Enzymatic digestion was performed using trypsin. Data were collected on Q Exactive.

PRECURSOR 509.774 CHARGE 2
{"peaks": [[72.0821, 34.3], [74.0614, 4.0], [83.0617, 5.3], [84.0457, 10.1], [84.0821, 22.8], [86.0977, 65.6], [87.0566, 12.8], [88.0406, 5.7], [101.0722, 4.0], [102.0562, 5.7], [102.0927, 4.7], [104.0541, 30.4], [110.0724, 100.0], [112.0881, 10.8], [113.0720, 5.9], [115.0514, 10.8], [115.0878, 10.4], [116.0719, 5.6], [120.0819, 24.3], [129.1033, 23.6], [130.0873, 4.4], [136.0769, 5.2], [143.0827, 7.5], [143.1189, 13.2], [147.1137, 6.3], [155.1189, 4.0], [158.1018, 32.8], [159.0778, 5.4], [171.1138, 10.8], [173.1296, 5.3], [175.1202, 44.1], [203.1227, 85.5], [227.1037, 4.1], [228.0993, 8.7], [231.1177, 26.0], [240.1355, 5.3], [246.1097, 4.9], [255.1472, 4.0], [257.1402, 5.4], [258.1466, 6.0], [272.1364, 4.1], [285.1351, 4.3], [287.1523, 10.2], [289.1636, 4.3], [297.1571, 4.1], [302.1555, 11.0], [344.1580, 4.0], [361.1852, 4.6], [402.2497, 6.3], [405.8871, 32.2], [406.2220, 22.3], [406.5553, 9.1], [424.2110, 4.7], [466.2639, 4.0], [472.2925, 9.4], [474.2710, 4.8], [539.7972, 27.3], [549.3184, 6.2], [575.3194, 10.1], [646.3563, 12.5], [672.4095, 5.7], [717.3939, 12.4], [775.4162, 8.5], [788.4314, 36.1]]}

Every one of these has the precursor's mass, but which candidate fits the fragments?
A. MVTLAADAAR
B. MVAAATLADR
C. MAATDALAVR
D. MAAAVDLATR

B fits best. In terms of matched b and y ions, the counts are 3 for A, 9 for B, 1 for C and 2 for D.

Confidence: 99%
Peak assignments:
- 175.1202: y1
- 361.1852: y3
- 474.2710: y4
- 575.3194: y5
- 646.3563: y6
- 717.3939: y7
- 788.4314: y8
- 231.1177: b2
- 302.1555: b3
- 272.1364: y2-H2O
- 344.1580: y3-NH3
- 203.1227: a2
- 115.0878: AA-CO internal
- 143.0827: AA internal
- 143.1189: VA-CO internal
- 171.1138: VA internal
- 72.0821: imm. V
- 74.0614: imm. T
- 86.0977: imm. L/I
- 88.0406: imm. D
- 104.0541: imm. M
- 112.0881: imm. R-NH3